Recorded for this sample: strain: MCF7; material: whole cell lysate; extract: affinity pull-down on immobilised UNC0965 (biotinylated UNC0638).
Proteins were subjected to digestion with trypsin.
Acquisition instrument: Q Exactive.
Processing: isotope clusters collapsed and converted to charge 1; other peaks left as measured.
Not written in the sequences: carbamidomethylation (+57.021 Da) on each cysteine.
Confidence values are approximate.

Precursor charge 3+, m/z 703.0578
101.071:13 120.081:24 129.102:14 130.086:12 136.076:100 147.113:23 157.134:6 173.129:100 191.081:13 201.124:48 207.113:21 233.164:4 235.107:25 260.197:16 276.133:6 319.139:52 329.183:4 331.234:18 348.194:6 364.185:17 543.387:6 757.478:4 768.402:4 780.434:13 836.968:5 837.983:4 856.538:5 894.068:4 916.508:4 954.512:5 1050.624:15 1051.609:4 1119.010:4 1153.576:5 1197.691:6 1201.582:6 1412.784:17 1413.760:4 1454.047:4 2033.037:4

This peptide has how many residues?
The peptide has 19 residues.

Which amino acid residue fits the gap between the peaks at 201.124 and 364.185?
The gap amounts to 163.061; the matching residue is tyrosine (Y) at residue mass 163.063.

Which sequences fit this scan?
1) SLYALFSQFGHVVDIVALK	0.99

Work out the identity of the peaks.
147.113 y1+ | 260.197 y2+ | 331.234 y3+ | 543.387 y5+ | 757.478 y7+ | 856.538 y8+ | 1050.624 y10+ | 1197.691 y11+ | 1412.784 y13+ | 780.434 y14++ | 836.968 y15++ | 201.124 b2+ | 364.185 b3+ | 129.102 y1-H2O+ | 130.086 y1-NH3+ | 173.129 a2+ | 207.113 YA-CO internal | 235.107 YA internal | 276.133 QF internal | 101.071 imm Q | 120.081 imm F | 136.076 imm Y